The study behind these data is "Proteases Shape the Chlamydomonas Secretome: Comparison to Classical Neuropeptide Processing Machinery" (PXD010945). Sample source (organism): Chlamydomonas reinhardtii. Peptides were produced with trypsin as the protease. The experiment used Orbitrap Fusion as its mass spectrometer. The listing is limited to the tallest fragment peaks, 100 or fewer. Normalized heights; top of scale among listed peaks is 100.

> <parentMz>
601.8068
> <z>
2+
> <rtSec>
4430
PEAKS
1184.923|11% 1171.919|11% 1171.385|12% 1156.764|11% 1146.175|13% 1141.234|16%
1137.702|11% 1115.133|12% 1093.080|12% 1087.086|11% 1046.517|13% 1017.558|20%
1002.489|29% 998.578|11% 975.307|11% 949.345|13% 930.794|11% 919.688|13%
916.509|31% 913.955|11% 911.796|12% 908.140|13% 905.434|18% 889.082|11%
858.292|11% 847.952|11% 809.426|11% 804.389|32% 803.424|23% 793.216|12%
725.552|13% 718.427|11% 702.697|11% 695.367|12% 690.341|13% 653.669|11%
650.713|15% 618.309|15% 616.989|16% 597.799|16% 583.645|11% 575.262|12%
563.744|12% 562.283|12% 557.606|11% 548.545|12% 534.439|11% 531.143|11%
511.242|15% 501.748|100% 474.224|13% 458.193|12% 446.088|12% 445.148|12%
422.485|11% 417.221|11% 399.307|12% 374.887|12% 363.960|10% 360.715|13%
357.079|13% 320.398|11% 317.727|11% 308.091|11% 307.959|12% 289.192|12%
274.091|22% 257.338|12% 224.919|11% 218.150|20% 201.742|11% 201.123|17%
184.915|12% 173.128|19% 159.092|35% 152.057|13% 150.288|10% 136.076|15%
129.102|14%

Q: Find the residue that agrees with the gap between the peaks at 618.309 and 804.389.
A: The interval measures 186.080 and matches tryptophan (W), residue mass 186.079.

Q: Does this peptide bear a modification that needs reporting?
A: No, none to report.

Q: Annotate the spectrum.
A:
218.150 → y2 +AK
618.309 → y6
804.389 → y7 +W
905.434 → y8 +T
1002.489 → y9 +P
501.748 → y9++
201.123 → b2 +IS
129.102 → y1-H2O
173.128 → a2
159.092 → Imm-W

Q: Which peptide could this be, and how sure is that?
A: ISPTWDGLDAK
Certainty: secure